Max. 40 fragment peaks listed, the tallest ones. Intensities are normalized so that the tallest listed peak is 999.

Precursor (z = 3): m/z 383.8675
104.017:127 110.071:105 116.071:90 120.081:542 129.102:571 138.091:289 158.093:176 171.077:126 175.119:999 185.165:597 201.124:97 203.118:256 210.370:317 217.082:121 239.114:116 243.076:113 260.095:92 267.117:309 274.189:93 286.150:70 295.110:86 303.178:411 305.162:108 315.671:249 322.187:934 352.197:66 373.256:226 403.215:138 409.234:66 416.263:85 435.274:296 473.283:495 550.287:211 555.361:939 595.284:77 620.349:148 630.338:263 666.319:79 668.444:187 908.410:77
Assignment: IKDENDLFR
Confidence in the match: toss-up
Competing matches: LKDENDLFR (toss-up)
What each peak is under the best match:
- 175.119: y1
- 322.187: y2
- 120.081: Imm-F
- 435.274: y3
- 158.093: y1-NH3
- 305.162: y2-NH3
- 908.410: y7

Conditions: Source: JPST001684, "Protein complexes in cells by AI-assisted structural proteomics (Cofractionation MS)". The sample was taken from Bacillus subtilis subsp. subtilis str. 168. Recorded for this sample: strain: 168. Protein digestion was performed with trypsin. Instrument = Q Exactive.